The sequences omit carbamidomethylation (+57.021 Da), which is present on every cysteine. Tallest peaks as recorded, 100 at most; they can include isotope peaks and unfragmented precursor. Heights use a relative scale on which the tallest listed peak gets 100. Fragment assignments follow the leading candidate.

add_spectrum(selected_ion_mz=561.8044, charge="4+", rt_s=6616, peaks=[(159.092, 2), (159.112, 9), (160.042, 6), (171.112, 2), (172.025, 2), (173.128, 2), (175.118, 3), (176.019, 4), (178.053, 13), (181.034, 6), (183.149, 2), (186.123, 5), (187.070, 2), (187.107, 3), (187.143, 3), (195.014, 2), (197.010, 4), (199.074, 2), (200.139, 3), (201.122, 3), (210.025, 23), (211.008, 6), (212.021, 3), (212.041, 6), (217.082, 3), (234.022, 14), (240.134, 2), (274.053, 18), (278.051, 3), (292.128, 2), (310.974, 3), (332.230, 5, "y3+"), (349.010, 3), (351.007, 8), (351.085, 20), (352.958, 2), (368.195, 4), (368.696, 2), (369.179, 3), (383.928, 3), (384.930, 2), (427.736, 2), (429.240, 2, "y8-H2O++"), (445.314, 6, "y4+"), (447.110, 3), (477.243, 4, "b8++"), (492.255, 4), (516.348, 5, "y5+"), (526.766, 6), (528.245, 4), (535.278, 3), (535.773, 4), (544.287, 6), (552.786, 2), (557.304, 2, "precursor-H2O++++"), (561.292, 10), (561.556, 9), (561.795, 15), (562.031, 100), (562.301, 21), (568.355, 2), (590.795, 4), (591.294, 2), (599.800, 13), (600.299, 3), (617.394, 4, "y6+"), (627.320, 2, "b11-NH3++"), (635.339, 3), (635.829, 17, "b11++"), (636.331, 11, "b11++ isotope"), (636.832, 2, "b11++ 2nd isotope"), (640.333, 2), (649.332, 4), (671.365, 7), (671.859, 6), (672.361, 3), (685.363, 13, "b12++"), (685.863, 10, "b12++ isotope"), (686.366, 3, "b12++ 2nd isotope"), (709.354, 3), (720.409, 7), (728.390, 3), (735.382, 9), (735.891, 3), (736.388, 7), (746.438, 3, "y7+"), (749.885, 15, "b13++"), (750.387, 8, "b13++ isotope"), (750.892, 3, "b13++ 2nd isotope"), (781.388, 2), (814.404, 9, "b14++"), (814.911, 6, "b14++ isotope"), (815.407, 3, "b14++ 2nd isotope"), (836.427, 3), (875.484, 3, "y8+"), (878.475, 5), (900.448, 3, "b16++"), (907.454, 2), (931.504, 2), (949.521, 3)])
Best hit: (pyro)-QLAERRTDIFGVEETAIGKK (highly likely)
Modifications: cyclisation to pyroglutamate on the N-terminus
Mass error: -1.1 ppm
Cleavages seen: 8 of 19
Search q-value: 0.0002
Observed mass: 2243.188 Da
Order taken from the database: Q1-D8, I9-G11, G18-K20

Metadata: The study covers Homo sapiens and Mus musculus. Digested with trypsin. Recorded on Q Exactive.